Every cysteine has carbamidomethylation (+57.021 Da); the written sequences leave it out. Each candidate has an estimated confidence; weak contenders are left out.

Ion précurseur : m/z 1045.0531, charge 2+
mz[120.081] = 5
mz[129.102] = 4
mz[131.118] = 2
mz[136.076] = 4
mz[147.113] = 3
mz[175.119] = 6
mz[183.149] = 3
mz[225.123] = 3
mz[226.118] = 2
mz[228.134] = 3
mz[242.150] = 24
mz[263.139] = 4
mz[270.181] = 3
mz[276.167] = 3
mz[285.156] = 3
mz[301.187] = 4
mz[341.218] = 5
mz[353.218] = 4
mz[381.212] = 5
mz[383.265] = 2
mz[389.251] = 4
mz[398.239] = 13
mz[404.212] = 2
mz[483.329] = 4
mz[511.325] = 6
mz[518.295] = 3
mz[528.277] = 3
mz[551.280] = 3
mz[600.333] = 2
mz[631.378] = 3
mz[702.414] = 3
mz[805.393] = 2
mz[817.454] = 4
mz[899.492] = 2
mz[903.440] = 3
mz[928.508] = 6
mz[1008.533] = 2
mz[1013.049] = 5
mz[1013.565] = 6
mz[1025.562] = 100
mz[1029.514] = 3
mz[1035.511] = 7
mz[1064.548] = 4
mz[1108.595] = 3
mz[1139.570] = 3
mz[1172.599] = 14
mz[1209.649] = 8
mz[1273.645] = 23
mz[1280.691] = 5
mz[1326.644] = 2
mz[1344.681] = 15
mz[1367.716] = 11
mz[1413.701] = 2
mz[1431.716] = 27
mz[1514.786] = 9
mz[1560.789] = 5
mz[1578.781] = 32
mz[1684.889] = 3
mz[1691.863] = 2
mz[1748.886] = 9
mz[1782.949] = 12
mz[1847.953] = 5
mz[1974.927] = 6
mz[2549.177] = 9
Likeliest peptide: IQVGIFSATM[Oxidation]PPEALEITR - very high, 99%
Mods: oxidation on M10 | Chemical formula: C93H153N23O29S | Monoisotopic mass: 2088.0925 Da | Intensity explained: 79% | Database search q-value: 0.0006 | Stretches of unproven order: I1-Q2, P12-E13
Fragment matches: 120.081 Imm-F; 175.119 y_1+; 225.123 b_2-NH3+; 228.134 int QV; 242.150 b_2+; 270.181 int VGI; 276.167 y_2+; 285.156 int QVG; 341.218 b_3+; 381.212 b_4-NH3+; 389.251 y_3+; 398.239 b_4+; 483.329 a_5+; 511.325 b_5+; 518.295 y_4+; 631.378 y_5+; 702.414 y_6+; 899.492 b_9-H2O+; 928.508 y_8+; 1008.533 y_9-NH3+; 1013.049 precursor-CH4SO++; 1025.562 y_9+; 1064.548 b_10+; 1108.595 y_10-CH4SO+; 1172.599 y_10+; 1209.649 y_11-CH4SO+; 1273.645 y_11+; 1280.691 y_12-CH4SO+; 1344.681 y_12+; 1367.716 y_13-CH4SO+; 1413.701 y_13-H2O+; 1431.716 y_13+; 1514.786 y_14-CH4SO+; 1578.781 y_14+; 1684.889 y_16-CH4SO+; 1691.863 y_15+; 1748.886 y_16+; 1847.953 y_17+

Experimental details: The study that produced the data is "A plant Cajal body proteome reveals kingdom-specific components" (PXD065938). Species: Nicotiana benthamiana. The sample: material: leaf nuclear fractions and isolated Cajal bodies; extract: fluorescence-activated sorted nuclei and particles, crosslink reversed; method: label-free, Orbitrap Exploris 480, top20 HCD; pooled peak list. Proteolysis was carried out with trypsin. Charge deconvolution was applied to those fragments whose charge was readable.